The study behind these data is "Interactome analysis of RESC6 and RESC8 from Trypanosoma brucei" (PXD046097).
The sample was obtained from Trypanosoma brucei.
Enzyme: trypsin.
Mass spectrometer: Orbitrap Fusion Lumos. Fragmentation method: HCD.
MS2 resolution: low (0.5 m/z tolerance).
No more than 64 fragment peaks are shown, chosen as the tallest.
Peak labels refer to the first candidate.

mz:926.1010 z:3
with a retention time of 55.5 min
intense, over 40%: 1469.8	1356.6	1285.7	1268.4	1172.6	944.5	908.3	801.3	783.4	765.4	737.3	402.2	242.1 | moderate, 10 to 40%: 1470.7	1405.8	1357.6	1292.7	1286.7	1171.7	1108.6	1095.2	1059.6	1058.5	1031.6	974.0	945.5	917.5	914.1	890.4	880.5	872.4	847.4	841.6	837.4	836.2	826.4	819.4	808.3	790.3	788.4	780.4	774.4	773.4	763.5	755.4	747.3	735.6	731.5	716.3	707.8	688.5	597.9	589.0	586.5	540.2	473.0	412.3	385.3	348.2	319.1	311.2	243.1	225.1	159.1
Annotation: 412.3 is y3 +HQK; 540.2 is y4 +Q; 847.4 is y6 +C[Carbamidomethyl]M[Oxidation]; 944.5 is y7 +P; 473.0 is y7++; 1058.5 is y8 +N; 1172.6 is y9 +N; 1285.7 is y10 +L; 1356.6 is y11 +A; 1469.8 is y12 +L; 735.6 is y12++; 974.0 is y16++; 1095.2 is y19++ +GNA; 1268.4 is y21++ +C[Carbamidomethyl]W; 242.1 is b2 +LQ; 402.2 is b3 +C[Carbamidomethyl]; 1031.6 is b9; 597.9 is b10++ +Y; 225.1 is b2-NH3; 159.1 is W immonium; 945.5 is y7 iso1; 1059.6 is y8 iso1; 1286.7 is y10 iso1; 1357.6 is y11 iso1; 1470.7 is y12 iso1
ID: LQC[Carbamidomethyl]WGNASNYLLALNNPC[Carbamidomethyl]M[Oxidation]QHQK - 99%
Formula: C118H182N36O36S3; Theoretical neutral mass: 2775.2680 Da; Matched intensity: 44%; Backbone bonds with an ion: 15 of 22; Protein match: Uncharacterized protein (Tb07.27E10.630, Q57ZF7); Taxon: Trypanosoma brucei; Residues whose order the peaks leave open: L1-Q2, G5-A7, S8-N9, C18-M19, H21-K23